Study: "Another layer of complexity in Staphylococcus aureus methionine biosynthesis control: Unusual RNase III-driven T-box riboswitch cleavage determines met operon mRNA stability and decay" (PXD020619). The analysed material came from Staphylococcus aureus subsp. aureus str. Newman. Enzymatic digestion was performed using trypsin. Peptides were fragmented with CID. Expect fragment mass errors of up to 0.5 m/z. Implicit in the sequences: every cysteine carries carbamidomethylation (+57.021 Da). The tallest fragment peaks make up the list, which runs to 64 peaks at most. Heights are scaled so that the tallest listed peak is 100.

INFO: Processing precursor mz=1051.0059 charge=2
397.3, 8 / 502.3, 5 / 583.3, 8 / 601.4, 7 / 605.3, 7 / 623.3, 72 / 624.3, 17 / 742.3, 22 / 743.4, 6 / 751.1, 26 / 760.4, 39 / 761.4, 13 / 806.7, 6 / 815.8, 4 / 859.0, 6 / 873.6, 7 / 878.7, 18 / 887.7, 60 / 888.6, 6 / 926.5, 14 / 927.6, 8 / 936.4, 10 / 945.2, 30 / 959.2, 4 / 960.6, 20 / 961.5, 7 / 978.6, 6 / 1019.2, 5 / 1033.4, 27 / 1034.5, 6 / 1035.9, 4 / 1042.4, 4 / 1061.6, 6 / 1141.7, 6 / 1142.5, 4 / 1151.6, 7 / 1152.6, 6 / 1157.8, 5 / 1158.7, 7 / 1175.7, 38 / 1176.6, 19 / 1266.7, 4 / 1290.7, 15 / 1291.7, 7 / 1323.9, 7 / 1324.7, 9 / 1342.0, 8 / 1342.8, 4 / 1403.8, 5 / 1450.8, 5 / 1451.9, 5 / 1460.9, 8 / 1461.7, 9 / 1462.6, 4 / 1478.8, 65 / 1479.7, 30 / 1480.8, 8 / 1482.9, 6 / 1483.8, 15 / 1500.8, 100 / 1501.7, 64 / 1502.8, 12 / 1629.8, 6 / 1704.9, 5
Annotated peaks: 1500.8 is y13; 623.3 is y5; 1478.8 is b14; 1501.7 is y13 13C; 887.7 is y16²⁺; 760.4 is y6; 1175.7 is y10; 945.2 is y17²⁺; 1479.7 is b14 13C; 751.1 is y13²⁺; 742.3 is y6-H2O; 960.6 is y8; 1176.6 is y10 13C; 878.7 is y16-H2O²⁺; 624.3 is y5 13C; 1290.7 is y11; 1483.8 is y13-NH3; 926.5 is b9; 761.4 is y6 13C; 1461.7 is b14-NH3; 1324.7 is b13-NH3; 583.3 is b6-H2O; 927.6 is b9 13C; 397.3 is y3; 1460.9 is b14-H2O; 961.5 is y8 13C; 1291.7 is y11 13C; 605.3 is y5-H2O; 873.6 is y7; 601.4 is b6; 859.0 is y15²⁺; 1482.9 is y13-H2O; 1061.6 is y9; 1629.8 is y14; 1704.9 is b16; 1403.8 is y12; 1450.8 is a14; 1462.6 is b14-NH3 13C
Call: IVDGSEPLDNTSIHPESYK
Estimated confidence: 99%
Alternative assignments: none found
Elemental formula: C91H141N23O34; Calculated monoisotopic mass: 2100.0011 Da; Precursor mass error: -1.8 ppm; Intensity explained: 82%; Source protein: S1 RNA binding domain protein (NWMN_1969, A0A0H3KHW5); Location: 545-563; Observed mass: 2099.997 Da; Order not fixed by the main ion series: I1-V2, P15-E16, S17-K19